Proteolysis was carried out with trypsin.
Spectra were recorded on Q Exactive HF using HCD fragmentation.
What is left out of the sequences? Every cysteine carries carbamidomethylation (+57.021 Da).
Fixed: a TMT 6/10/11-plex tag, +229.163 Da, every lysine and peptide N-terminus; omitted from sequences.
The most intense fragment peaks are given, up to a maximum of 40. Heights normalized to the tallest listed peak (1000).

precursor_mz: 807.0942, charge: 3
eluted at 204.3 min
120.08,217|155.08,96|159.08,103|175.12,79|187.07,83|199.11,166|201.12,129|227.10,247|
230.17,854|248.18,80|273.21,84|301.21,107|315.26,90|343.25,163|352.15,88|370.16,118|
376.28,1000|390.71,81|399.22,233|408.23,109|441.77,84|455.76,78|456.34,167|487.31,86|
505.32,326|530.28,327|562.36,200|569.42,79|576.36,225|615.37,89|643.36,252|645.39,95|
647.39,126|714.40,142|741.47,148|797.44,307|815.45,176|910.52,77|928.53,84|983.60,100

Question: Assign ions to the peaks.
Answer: int. SA = 159.08; int. AD = 187.07; int. IS = 201.12; intact tag = 230.17; y_1 = 376.28; y_2-H2O = 487.31; y_2 = 505.32; b_3 = 530.28; y_3 = 576.36; a_4 = 615.37; b_4 = 643.36; y_4 = 647.39; b_5 = 714.40; b_6-H2O = 797.44; b_6 = 815.45; b_7-H2O = 910.52; b_7 = 928.53

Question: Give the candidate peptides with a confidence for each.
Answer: DANLATLISADDLDDAAEK
How sure: 99%

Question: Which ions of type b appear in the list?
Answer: b3, b4, b5, b6 and b7.